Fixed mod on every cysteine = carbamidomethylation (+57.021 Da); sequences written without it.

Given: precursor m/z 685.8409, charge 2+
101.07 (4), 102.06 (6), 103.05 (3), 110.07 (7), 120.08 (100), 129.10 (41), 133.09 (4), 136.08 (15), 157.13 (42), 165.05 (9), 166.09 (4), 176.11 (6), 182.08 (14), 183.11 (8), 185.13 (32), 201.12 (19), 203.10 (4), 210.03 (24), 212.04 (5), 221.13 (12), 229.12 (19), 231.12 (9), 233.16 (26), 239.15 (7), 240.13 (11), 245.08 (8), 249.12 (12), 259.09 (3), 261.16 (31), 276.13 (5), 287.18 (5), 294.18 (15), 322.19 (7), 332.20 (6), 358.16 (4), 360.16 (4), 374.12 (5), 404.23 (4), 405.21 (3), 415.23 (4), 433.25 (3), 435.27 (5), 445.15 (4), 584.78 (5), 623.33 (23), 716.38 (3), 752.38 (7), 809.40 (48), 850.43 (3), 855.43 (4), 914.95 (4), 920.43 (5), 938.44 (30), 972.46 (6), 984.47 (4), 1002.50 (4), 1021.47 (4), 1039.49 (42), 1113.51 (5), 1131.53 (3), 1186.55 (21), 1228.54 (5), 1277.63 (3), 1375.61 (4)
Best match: ALFTEGEGMLRF
Confidence: 0.99
Mods: none
Calculated monoisotopic mass: 1369.6700 Da
Precursor mass error: -2.0 ppm
Organism: Homo sapiens
Observed mass: 1369.667 Da
Order not shown by the fragments: A1-L2, G8-M9
Identified fragments:
y1+	166.09
y2+	322.19
y3+	435.27
y5+	623.33
y6+	752.38
y7+	809.40
y8+	938.44
y9+	1039.49
y10+	1186.55
b2+	185.13
b3+	332.20
b4+	433.25
y8-H2O+	920.43
y9-H2O+	1021.47
y10-H2O++	584.78
b4-H2O+	415.23
a2+	157.13
FT-CO internal	221.13
LF-CO internal	233.16
FT internal	249.12
LF internal	261.16
Imm-E	102.06
Imm-F	120.08

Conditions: Material from Homo sapiens was analysed. Sample details: material: prefrontal cortex, sarkosyl-insoluble filament extract; clinical group: FTLD-TDP type C; extract: sarkosyl-insoluble, chymotrypsin digest; fraction: 1. Enzymatic digestion was performed using chymotrypsin. Fragmentation was carried out by HCD, with Q Exactive Plus as the instrument.